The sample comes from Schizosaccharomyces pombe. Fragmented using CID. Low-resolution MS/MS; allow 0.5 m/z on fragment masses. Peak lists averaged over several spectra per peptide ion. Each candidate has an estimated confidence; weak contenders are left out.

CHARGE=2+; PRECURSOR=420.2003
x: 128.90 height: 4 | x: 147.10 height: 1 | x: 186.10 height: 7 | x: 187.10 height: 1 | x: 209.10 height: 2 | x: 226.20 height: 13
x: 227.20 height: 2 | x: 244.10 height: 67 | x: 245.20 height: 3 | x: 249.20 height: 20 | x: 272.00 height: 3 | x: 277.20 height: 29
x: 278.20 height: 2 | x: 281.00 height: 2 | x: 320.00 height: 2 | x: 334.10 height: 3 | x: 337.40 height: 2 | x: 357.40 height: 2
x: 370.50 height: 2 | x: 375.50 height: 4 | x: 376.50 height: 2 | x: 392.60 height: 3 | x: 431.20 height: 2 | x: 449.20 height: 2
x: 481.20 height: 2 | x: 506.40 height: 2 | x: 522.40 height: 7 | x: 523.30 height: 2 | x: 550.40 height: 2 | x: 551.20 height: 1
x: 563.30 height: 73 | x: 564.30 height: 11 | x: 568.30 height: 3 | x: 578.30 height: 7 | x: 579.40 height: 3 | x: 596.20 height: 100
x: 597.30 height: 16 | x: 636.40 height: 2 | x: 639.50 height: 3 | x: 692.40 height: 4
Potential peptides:
1. FEGFDPK	0.99
Elemental formula: C40H54N8O12 | Explained intensity: 85% | Bond coverage: 6 of 6 | From protein: Probable 6-phosphogluconolactonase (SPCC16C4.10, O74455) | Location: 92-98 | Organism: Schizosaccharomyces pombe
Labelled peaks: {"147.10": "y1 +K", "244.10": "y2 +P", "506.40": "y4 +FD", "563.30": "y5 +G", "692.40": "y6 +E", "277.20": "b2 +FE", "334.10": "b3 +G", "481.20": "b4 +F", "596.20": "b5 +D", "226.20": "y2-18", "578.30": "b5-18", "249.20": "a2", "568.30": "a5", "564.30": "y5 13C", "579.40": "b5-18 13C", "597.30": "b5 13C"}